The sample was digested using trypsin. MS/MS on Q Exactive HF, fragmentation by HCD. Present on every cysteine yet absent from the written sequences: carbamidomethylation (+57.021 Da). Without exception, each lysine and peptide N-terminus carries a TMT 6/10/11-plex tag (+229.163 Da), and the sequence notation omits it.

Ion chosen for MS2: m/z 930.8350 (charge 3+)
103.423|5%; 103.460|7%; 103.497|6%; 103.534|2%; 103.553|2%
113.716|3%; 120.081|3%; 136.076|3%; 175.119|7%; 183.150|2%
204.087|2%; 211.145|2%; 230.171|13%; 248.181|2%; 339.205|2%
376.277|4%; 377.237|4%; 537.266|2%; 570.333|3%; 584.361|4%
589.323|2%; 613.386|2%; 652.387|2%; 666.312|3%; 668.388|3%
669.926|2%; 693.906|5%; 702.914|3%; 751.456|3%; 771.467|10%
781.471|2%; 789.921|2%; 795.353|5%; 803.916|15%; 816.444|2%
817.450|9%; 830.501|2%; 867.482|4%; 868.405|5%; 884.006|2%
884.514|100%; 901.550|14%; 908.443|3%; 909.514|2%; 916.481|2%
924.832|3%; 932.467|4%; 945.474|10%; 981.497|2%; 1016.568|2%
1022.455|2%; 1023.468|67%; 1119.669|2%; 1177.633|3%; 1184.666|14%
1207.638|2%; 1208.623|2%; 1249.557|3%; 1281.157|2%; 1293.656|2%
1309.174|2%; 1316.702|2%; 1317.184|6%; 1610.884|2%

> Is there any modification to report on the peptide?
None to report.

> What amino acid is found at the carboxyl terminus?
R (arginine).

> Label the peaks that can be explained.
ion	m/z
y1	175.12
y8	830.50
y9	901.55
y10	1016.57
y12	1184.67
y13 2+	771.47
y15 2+	884.51
y20 2+	1207.64
b1	377.24
b2	537.27
b3	666.31
b4	795.35
b5	908.44
b6	1023.47
b8	1249.56
b9 2+	803.92
b12 2+	945.47
prec-H2O 3+	924.83
int(PEK)	584.36
int(PEKPAD)	867.48
imm(F)	120.08
tag ion	230.17

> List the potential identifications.
* FCEELDPEKPADALATSLGLR | 0.99